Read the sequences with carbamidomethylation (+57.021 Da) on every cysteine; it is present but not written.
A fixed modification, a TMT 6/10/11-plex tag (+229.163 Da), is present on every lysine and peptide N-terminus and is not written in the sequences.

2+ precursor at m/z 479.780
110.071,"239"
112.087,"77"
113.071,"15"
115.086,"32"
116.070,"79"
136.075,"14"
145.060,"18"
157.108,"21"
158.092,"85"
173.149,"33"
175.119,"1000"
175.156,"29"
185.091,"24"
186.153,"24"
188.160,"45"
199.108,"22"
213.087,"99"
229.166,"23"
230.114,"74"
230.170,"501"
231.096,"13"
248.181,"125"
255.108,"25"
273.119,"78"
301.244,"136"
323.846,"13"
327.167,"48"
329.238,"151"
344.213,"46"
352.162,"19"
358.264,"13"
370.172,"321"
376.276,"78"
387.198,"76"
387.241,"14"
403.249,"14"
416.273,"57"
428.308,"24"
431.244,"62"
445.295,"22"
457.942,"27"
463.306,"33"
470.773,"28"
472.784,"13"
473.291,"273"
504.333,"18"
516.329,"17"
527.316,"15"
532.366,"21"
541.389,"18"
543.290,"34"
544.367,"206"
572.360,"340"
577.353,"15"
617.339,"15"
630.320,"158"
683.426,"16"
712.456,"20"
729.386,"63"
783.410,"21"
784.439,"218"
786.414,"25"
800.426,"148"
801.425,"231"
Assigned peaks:
| m/z | ion |
|---|---|
| 112.087 | imm(R-NH3) |
| 145.060 | internal-SG |
| 157.108 | y1-H2O |
| 158.092 | y1-NH3 |
| 175.119 | y1 |
| 185.091 | internal-PD-CO |
| 213.087 | internal-PD |
| 230.170 | intact tag |
| 273.119 | y2-NH3 |
| 301.244 | a1 |
| 329.238 | b1 |
| 370.172 | y3-NH3 |
| 387.198 | y3 |
| 416.273 | b2 |
| 445.295 | a3 |
| 470.773 | p-H2O++ |
| 473.291 | b3 |
| 543.290 | y5 |
| 544.367 | a4 |
| 572.360 | b4 |
| 630.320 | y6 |
| 784.439 | b6 |
Rank 1: VSGVPDR
Match probability: 0.95
PTMs: only the fixed ones; Calculated monoisotopic mass: 957.5446 Da; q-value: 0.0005; Observed mass: 957.545 Da; Order taken from the database: P5-D6

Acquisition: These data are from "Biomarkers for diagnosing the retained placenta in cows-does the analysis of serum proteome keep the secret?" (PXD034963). The sample is from Bos taurus. Digestion protease: trypsin. Acquisition was done on Q Exactive.